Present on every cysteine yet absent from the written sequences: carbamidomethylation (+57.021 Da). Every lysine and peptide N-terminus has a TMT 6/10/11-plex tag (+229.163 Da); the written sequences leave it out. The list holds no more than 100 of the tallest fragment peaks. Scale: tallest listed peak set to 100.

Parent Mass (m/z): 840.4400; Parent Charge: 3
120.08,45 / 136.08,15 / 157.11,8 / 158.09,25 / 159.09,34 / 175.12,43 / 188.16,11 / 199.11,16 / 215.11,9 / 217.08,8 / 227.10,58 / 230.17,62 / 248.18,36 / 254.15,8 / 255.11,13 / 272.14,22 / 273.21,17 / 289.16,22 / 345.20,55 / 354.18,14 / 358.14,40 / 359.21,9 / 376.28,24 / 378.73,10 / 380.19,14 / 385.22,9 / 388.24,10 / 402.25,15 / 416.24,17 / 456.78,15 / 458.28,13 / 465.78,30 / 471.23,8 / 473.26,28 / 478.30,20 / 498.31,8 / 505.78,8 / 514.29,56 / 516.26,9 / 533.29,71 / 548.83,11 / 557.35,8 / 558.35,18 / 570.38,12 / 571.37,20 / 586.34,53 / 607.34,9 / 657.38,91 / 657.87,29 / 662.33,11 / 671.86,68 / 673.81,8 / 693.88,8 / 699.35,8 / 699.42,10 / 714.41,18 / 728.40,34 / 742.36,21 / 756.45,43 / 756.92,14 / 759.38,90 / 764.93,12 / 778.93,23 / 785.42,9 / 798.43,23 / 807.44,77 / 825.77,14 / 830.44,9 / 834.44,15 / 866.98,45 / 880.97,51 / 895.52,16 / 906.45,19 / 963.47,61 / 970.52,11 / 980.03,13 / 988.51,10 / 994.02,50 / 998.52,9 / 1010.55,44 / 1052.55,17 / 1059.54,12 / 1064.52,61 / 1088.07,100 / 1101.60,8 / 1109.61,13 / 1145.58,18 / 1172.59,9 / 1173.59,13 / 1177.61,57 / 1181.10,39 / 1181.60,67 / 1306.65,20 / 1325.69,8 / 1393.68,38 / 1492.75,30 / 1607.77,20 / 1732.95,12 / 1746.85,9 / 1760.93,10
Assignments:
  175.12 y1
  289.16 y3
  402.25 y4
  533.29 y5
  662.33 y6
  759.38 y7
  380.19 y7++
  906.45 y8
  963.47 y9
  1064.52 y10
  1177.61 y11
  1306.65 y12
  1393.68 y13
  1492.75 y14
  1607.77 y15
  1052.55 y20++
  1088.07 y21++
  345.20 b1
  416.24 b2
  473.26 b3
  586.34 b4
  657.38 b5
  756.45 b6
  456.78 b7++
  514.29 b8++
  607.34 b10++
  671.86 b11++
  728.40 b12++
  778.93 b13++
  807.44 b14++
  1760.93 b15
  880.97 b15++
  994.02 b17++
  1059.54 b18++
  157.11 y1-H2O
  158.09 y1-NH3
  215.11 y2-NH3
  272.14 y3-NH3
  385.22 y4-NH3
  516.26 y5-NH3
  742.36 y7-NH3
  1746.85 y16-NH3
  895.52 b7-NH3
  1010.55 b8-NH3
  505.78 b8-NH3++
  1109.61 b9-NH3
  1325.69 b11-NH3
  798.43 b14-H2O++
  388.24 a2
  558.35 a4
  1732.95 a15
  834.44 prec-H2O+++
  199.11 internal PE-CO
  217.08 internal SE
  227.10 internal PE
  358.14 internal PEM
  471.23 internal PEML
  120.08 immonium F
  230.17 intact tag
Interpretation: DAGLAVRDVSELTGFPEMLGGR (very high)
Elemental formula: C106[13C]4H180N29[15N]O35S | Calculated monoisotopic mass: 2518.3053 Da | Cleavages seen: 20 of 21 | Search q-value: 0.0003 | Species: Homo sapiens | Measured neutral mass: 2518.298 Da | Order not shown by the fragments: none

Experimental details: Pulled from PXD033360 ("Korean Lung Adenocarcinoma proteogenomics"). The biological material was derived from Homo sapiens. Sample details: material: lung tissue; clinical group: never-smoker lung adenocarcinoma without EGFR or ALK alteration; extract: tryptic peptides, high-pH reversed-phase fraction, global proteome; fraction: 18. The protease used was trypsin. How were the spectra acquired? On Q Exactive, using HCD.